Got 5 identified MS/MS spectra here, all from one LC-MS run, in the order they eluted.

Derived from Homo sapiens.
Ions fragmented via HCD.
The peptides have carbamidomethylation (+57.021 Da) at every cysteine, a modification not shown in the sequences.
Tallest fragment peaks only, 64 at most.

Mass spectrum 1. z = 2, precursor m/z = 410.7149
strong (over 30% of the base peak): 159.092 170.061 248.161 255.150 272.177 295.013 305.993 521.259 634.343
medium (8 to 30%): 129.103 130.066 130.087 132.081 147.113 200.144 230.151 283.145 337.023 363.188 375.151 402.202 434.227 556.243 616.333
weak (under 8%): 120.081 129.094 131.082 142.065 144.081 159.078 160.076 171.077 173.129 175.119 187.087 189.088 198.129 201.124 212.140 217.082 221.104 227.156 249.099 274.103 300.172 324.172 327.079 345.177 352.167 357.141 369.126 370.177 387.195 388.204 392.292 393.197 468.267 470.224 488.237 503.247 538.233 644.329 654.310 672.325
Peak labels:
y1-H2O	129.103
y1-NH3	130.087
internal-SA-CO	131.082
y1	147.113
internal-SA	159.078
immonium W	159.092
internal-LS-CO	173.129
internal-DT-CO	189.088
internal-LS	201.124
internal-DT	217.082
y2-H2O	230.151
y2	248.161
a2	272.177
internal-SAD	274.103
b2	300.172
y3-H2O	345.177
y3	363.188
internal-SADT	375.151
prec-NH3²⁺	402.202
y4	434.227
y5-H2O	503.247
y5	521.259
y6-H2O	616.333
y6	634.343
Match: WLSADTK
Probability correct: 99%
Modifications: none | Explained intensity: 58% | Protein match: Anillin (ANLN, Q9NQW6) | Species: Homo sapiens | Order taken from the database: none

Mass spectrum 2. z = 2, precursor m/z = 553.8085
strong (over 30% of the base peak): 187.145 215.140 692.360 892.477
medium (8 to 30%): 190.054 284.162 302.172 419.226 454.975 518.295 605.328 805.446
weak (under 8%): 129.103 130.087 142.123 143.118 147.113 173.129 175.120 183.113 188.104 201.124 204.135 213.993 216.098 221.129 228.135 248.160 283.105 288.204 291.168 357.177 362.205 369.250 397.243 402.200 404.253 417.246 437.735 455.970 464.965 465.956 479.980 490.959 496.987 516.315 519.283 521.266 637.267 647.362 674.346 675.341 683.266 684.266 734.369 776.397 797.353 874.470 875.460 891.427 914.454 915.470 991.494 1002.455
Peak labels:
y1-H2O	129.103
y1-NH3	130.087
y1	147.113
internal-LS-CO	173.129
internal-LS-H2O	183.113
a2	187.145
internal-NT-CO	188.104
internal-LS	201.124
b2	215.140
internal-NT	216.098
y2	248.160
b3-H2O	284.162
b3	302.172
y3	362.205
b4-H2O	397.243
y4-NH3	402.200
y4	419.226
y9-H2O²⁺	437.735
y5	518.295
y6	605.328
y7-H2O	674.346
y7	692.360
y8	805.446
y9-H2O	874.470
y9	892.477
Match: TLSLSSVGNTK
Probability correct: 99%
Modifications: none | Explained intensity: 73% | Protein match: Anillin (ANLN, Q9NQW6) | Species: Homo sapiens | Order taken from the database: T1-L2

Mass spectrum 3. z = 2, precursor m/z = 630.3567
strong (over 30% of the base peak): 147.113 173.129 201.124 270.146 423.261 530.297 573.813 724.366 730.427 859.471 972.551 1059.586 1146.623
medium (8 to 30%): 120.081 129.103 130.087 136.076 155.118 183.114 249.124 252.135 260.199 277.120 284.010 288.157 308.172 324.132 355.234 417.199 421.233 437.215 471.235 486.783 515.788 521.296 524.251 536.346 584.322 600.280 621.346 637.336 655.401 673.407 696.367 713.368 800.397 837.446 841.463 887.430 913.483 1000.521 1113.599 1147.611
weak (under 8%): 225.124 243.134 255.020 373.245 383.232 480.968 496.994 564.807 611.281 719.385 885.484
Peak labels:
y1-H2O	129.103
y1-NH3	130.087
immonium Y	136.076
y1	147.113
a2	173.129
b2-H2O	183.114
b2	201.124
internal-LE-H2O	225.124
internal-LE	243.134
y2	260.199
b3-H2O	270.146
b3	288.157
internal-GHI	308.172
internal-EGH	324.132
b4-H2O	383.232
internal-SSLE	417.199
y7-H2O²⁺	421.233
y3	423.261
internal-LEGH	437.215
internal-GHIY	471.235
y8²⁺	486.783
y9-H2O²⁺	521.296
y9²⁺	530.297
y4	536.346
y10-H2O²⁺	564.807
y10²⁺	573.813
prec-H2O²⁺	621.346
y5	673.407
a7	696.367
b7	724.366
y6	730.427
b8	837.446
y7-H2O	841.463
y7	859.471
y8	972.551
b9	1000.521
y9	1059.586
b10	1113.599
y10	1146.623
Match: LSSLEGHIYLK
Probability correct: 99%
Modifications: none | Explained intensity: 81% | Protein match: Anillin (ANLN, Q9NQW6) | Species: Homo sapiens | Order taken from the database: none

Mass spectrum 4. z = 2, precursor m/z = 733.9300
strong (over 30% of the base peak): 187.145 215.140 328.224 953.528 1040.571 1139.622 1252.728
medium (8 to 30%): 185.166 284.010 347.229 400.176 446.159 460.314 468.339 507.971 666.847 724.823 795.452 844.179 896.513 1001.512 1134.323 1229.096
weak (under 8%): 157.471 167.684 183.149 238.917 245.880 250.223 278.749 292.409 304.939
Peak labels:
a2	187.145
b2	215.140
b3	328.224
y3	347.229
y4	460.314
y7	795.452
y8	896.513
y9	953.528
y10	1040.571
y11	1139.622
y12	1252.728
Match: TLLVSGTTAYISLK
Probability correct: 99%
Modifications: none | Explained intensity: 75% | Protein match: Prostaglandin reductase 3 (PTGR3, Q8N4Q0) | Species: Homo sapiens | Order taken from the database: T1-L2, T8-Y10, S12-K14

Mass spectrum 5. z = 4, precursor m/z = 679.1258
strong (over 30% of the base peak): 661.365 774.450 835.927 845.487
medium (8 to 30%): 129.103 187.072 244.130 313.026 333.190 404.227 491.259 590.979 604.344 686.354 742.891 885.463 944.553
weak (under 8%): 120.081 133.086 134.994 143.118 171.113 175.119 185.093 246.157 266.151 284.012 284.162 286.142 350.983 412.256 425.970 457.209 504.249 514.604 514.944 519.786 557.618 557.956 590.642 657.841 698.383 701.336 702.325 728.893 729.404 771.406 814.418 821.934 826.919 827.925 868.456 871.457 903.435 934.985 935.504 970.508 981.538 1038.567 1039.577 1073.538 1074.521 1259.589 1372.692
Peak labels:
immonium F	120.081
internal-IG-CO	143.118
internal-IG	171.113
y1	175.119
b2	185.093
internal-EG	187.072
y2	246.157
b3-H2O	266.151
b3	284.162
internal-DIG	286.142
y3	333.190
y4	404.227
b4	412.256
internal-PPFD	457.209
y5	491.259
b10²⁺	519.786
y6	604.344
b12²⁺	657.841
y7	661.365
b13²⁺	686.354
b14²⁺	742.891
b15²⁺	771.406
y8	774.450
b16-H2O²⁺	826.919
b16²⁺	835.927
y9	845.487
b8	868.456
b17²⁺	885.463
y10	944.553
b19²⁺	970.508
b9	981.538
b10	1038.567
b10 isotope	1039.577
Match: PSVKPPFDIGFEGIGEVVALGLSASAR
Probability correct: 99%
Modifications: none | Explained intensity: 78% | Protein match: Prostaglandin reductase 3 (PTGR3, Q8N4Q0) | Species: Homo sapiens | Order taken from the database: P1-S2, P5-D8, F11-E12